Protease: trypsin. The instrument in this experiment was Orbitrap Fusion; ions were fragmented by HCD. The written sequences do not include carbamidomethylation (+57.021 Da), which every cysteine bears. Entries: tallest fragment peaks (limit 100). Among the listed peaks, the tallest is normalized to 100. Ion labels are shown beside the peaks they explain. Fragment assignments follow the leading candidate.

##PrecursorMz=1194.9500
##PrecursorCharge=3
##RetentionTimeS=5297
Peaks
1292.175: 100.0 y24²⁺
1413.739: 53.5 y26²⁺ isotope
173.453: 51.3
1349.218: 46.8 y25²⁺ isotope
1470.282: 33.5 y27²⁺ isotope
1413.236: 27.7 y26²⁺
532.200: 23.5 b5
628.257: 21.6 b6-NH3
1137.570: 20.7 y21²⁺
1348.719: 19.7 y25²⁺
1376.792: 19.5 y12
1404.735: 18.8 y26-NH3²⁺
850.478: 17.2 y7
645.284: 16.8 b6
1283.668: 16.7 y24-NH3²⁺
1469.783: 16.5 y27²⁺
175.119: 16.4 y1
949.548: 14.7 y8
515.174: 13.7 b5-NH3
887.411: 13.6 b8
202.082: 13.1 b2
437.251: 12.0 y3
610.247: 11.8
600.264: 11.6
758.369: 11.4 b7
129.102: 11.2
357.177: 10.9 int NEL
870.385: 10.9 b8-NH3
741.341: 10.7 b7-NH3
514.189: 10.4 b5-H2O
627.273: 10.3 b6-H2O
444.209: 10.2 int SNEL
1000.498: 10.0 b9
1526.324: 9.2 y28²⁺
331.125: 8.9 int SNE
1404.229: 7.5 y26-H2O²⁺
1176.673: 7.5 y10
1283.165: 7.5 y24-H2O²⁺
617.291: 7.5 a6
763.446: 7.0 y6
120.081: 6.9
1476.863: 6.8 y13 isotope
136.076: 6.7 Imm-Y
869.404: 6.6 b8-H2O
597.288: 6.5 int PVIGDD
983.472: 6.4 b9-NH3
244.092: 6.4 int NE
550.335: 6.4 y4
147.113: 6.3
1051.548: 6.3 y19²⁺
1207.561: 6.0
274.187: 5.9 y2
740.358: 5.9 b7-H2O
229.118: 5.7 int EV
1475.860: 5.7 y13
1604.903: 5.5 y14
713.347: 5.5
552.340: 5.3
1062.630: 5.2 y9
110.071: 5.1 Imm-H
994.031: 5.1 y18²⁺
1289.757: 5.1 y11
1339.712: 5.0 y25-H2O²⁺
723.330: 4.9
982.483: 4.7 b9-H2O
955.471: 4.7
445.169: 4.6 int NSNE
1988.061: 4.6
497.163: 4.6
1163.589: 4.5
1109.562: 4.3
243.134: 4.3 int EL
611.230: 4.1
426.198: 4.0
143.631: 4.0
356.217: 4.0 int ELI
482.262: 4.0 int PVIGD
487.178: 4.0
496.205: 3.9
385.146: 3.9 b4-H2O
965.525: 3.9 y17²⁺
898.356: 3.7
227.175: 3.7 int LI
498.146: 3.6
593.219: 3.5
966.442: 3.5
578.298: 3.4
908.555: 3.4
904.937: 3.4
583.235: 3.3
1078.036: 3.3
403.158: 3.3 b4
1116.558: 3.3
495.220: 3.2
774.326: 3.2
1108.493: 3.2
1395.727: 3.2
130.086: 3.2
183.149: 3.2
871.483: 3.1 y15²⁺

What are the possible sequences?
SNSNELIELPVIGDDGSTHEVSLNIVSNVIYVR, confident, 99%

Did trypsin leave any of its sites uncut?
None.